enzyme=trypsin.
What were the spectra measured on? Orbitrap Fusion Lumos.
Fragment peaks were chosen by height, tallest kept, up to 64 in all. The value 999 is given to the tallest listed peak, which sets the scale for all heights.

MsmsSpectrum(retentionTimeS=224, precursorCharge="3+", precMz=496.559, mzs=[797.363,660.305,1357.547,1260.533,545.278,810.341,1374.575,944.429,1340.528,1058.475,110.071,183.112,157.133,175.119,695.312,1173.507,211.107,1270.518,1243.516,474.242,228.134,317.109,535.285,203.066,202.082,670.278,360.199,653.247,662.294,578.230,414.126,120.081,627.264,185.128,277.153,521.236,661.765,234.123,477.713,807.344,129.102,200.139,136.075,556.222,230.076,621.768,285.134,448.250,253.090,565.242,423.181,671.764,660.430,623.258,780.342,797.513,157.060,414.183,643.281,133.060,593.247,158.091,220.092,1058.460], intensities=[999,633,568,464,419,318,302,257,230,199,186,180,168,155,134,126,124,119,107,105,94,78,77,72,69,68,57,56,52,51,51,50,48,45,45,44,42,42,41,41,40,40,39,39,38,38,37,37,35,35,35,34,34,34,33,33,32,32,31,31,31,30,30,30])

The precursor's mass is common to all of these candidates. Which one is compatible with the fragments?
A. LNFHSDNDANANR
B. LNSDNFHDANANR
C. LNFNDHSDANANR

Select B (LNSDNFHDANANR).

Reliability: confident, 99%
Matched peaks: 175.119: y1, 360.199: y3, 474.242: y4, 545.278: y5, 660.305: y6, 797.363: y7, 944.429: y8, 1058.475: y9, 1173.507: y10, 1260.533: y11, 1374.575: y12, 228.134: b2, 158.091: y1-NH3, 643.281: y6-NH3, 780.342: y7-NH3, 1243.516: y11-NH3, 621.768: y11-H2O^2+, 1357.547: y12-NH3, 211.107: b2-NH3, 556.222: b10-NH3^2+, 200.139: a2, 202.082: int(NS), 203.066: int(SD), 230.076: int(DN), 285.134: int(FH), 317.109: int(NSD), 110.071: immonium H, 120.081: immonium F